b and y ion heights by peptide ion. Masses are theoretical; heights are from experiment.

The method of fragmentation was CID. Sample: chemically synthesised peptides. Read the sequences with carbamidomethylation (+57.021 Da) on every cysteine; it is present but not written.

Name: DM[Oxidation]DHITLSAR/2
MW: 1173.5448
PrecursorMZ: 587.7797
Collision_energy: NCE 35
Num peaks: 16
246.156 62 y2
333.188 156 y3
378.097 31 b3
399.235 219 y7++
446.272 156 y4
456.749 187 y8++
515.155 219 b4
530.266 656 y9++
547.320 999 y5
628.240 250 b5
660.404 437 y6
729.287 62 b6
797.463 187 y7
842.371 94 b7
912.490 187 y8
929.403 31 b8

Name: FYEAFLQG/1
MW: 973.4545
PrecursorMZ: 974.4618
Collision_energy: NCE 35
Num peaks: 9
440.182 20 b3
464.250 30 y4
511.219 60 b4
535.287 40 y5
658.287 300 b5
664.330 50 y6
771.371 989 b6
827.393 80 y7
899.430 999 b7

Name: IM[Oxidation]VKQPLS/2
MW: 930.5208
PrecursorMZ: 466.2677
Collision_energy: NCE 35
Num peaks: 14
261.127 160 b2
316.187 70 y3
357.204 230 b6++
360.195 80 b3
409.726 90 y7++
413.746 999 b7++
444.245 20 y4
488.290 20 b4
572.340 110 y5
616.349 120 b5
671.409 350 y6
713.401 30 b6
818.444 30 y7
826.486 30 b7

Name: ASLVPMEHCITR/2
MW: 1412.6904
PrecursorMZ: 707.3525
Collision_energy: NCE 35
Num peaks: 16
272.160 50 b3
371.229 60 b4
473.715 20 y7++
513.231 20 b9++
522.242 719 y8++
549.281 30 y4
571.776 130 y9++
628.318 30 y10++
671.834 20 y11++
686.340 70 y5
815.383 50 y6
865.424 20 b8
946.423 30 y7
1043.476 999 y8
1138.538 10 b10
1142.545 20 y9

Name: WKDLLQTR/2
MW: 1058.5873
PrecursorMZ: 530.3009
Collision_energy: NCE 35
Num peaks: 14
175.119 10 y1
276.167 40 y2
315.182 100 b2
404.225 110 y3
430.208 80 b3
437.261 90 y7++
517.309 150 y4
543.293 30 b4
630.393 170 y5
656.377 40 b5
745.420 999 y6
784.435 20 b6
873.515 40 y7
885.483 30 b7

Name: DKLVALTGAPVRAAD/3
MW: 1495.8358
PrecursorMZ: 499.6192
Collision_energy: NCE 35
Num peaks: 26
314.674 649 y6++
350.193 30 y7++
357.213 20 b3
371.229 70 b7++
378.704 90 y8++
399.740 80 b8++
429.227 90 y9++
432.220 40 y4
435.258 569 b9++
456.282 80 b4
483.785 20 b10++
485.769 20 y10++
521.288 40 y11++
527.319 20 b5
531.289 40 y5
533.319 10 b11++
611.369 20 b12++
628.341 999 y6
640.403 70 b6
646.888 50 b13++
682.406 260 b14++
699.378 40 y7
741.451 50 b7
756.400 100 y8
798.472 130 b8
869.509 150 b9

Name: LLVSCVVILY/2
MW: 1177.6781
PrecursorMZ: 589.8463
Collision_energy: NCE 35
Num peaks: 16
182.081 287 y1
227.175 151 b2
295.165 534 y2
326.244 41 b3
408.249 438 y3
413.276 14 b4
507.318 465 y4
573.307 219 b5
606.386 68 y5
672.375 383 b6
766.417 27 y6
771.443 465 b7
853.449 41 y7
884.527 944 b8
952.517 96 y8
997.611 999 b9

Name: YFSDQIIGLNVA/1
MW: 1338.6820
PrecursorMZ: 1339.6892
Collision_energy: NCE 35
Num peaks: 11
586.356 60 y6
699.440 10 y7
754.341 50 b6
827.499 20 y8
867.425 240 b7
924.446 110 b8
1029.557 10 y10
1037.530 360 b9
1151.573 200 b10
1176.626 20 y11
1250.642 999 b11

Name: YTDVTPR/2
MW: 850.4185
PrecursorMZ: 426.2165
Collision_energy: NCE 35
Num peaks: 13
175.119 20 y1
236.648 350 y4++
265.118 460 b2
272.172 100 y2
294.161 20 y5++
344.685 90 y6++
373.219 330 y3
380.145 110 b3
472.288 130 y4
479.214 140 b4
580.261 40 b5
587.315 999 y5
688.362 100 y6

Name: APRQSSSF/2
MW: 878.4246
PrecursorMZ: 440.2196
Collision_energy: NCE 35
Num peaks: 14
166.086 543 y1
169.097 22 b2
253.118 478 y2
325.198 65 b3
340.150 174 y3
357.680 261 b7++
404.701 239 y7++
427.182 43 y4
453.257 43 b4
540.289 174 b5
555.241 43 y5
627.321 608 b6
711.342 109 y6
714.353 999 b7

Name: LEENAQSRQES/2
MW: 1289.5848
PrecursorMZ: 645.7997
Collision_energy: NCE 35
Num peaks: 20
243.134 70 b2
303.646 20 y5++
363.151 50 y3
372.177 90 b3
486.219 100 b4
519.252 160 y4
524.736 200 y9++
528.757 180 b9++
557.257 110 b5
589.258 30 y10++
593.278 999 b10++
606.284 380 y5
685.315 130 b6
734.343 150 y6
772.347 30 b7
805.380 140 y7
919.423 110 y8
928.448 220 b8
1048.465 110 y9
1056.507 150 b9

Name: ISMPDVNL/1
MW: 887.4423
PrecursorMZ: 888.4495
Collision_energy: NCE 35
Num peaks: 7
345.213 20 y3
544.244 20 b5
557.293 999 y5
643.312 200 b6
688.333 320 y6
757.355 180 b7
775.365 50 y7